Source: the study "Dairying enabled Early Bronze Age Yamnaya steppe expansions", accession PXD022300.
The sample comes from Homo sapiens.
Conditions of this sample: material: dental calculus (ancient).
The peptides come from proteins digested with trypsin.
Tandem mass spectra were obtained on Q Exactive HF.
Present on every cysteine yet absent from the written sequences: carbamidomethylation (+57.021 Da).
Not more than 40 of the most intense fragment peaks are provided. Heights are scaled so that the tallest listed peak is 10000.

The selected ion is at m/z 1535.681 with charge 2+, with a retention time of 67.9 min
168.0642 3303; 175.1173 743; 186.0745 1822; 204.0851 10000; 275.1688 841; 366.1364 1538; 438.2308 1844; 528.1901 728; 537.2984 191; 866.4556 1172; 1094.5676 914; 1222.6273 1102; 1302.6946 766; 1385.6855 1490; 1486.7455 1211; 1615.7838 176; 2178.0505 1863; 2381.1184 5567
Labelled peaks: 275.17 y3 +GAK, 438.23 y4 +Y, 537.30 y5 +V, 866.46 y8 +SEL, 1094.57 y10 +DI, 1222.63 y11 +Q, 1385.69 y12 +Y, 1486.75 y13 +T, 1615.78 y14 +E, 168.06 oxonium HexNAc-2H2O, 186.07 oxonium HexNAc-H2O, 204.09 oxonium HexNAc, 366.14 oxonium HexHexNAc, 528.19 oxonium Hex2HexNAc, 2178.05 Y0, 2381.12 Y1
Best hit: SLTFNETYQDISELVYGAK, glycosylated (about 892 Da of glycan, composition uncertain)
ID confidence: strong